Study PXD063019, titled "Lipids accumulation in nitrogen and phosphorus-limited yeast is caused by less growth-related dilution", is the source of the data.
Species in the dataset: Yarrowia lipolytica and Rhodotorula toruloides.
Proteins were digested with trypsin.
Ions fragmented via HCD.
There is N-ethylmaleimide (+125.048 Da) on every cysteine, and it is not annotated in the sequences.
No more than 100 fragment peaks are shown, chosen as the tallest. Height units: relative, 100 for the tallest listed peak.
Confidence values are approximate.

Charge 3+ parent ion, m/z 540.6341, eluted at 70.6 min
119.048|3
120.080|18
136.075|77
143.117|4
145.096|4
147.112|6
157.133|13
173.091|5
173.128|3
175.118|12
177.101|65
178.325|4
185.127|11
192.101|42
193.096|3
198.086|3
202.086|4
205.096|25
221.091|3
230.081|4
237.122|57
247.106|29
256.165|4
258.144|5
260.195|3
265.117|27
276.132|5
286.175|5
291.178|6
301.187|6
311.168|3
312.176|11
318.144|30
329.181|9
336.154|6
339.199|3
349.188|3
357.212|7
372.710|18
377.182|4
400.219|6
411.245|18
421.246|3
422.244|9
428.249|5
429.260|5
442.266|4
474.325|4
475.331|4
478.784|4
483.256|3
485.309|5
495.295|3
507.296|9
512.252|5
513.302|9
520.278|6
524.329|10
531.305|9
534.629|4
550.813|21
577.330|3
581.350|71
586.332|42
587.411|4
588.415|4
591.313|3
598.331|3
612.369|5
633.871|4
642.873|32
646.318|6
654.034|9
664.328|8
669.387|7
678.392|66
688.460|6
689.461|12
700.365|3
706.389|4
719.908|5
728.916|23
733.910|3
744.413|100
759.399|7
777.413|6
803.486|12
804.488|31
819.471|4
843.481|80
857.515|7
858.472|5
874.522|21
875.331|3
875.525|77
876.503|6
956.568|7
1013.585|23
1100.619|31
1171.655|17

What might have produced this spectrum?
YTALASGIVYGIVHR
Match confidence: secure

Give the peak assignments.
175.118 -> y1 | 312.176 -> y2 | 411.245 -> y3 | 524.329 -> y4 | 581.350 -> y5 | 291.178 -> y5(2+) | 744.413 -> y6 | 372.710 -> y6(2+) | 843.481 -> y7 | 422.244 -> y7(2+) | 956.568 -> y8 | 478.784 -> y8(2+) | 1013.585 -> y9 | 507.296 -> y9(2+) | 1100.619 -> y10 | 550.813 -> y10(2+) | 1171.655 -> y11 | 586.332 -> y11(2+) | 642.873 -> y12(2+) | 678.392 -> y13(2+) | 728.916 -> y14(2+) | 265.117 -> b2 | 336.154 -> b3 | 520.278 -> b5 | 664.328 -> b7 | 777.413 -> b8 | 577.330 -> y11-H2O(2+) | 633.871 -> y12-H2O(2+) | 669.387 -> y13-H2O(2+) | 719.908 -> y14-H2O(2+) | 247.106 -> b2-H2O | 318.144 -> b3-H2O | 646.318 -> b7-H2O | 759.399 -> b8-H2O | 858.472 -> b9-H2O | 237.122 -> a2 | 534.629 -> precursor-H2O(3+) | 145.096 -> int. TA-CO | 157.133 -> int. AL-CO | 173.091 -> int. TA | 185.127 -> int. AL | 193.096 -> int. YG-CO | 221.091 -> int. YG | 256.165 -> int. ALA | 258.144 -> int. SGI | 286.175 -> int. TAL | 329.181 -> int. LASG | 357.212 -> int. TALA | 136.075 -> immonium Y

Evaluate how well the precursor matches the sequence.
Calculation gives m/z 540.6350, hence an error of -1.6 ppm.

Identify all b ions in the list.
b2, b3, b5, b7 and b8.

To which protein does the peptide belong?
ATP synthase F(0) complex subunit e, mitochondrial (AAT19DRAFT_15880, A0A2T0A539, Rhodotorula toruloides), residues 73 to 87 (other genes whose proteins hold it: 3).

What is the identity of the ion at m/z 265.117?
The peak at m/z 265.117 comes from b2, that is, the first 2 residues (YT), charge 1+.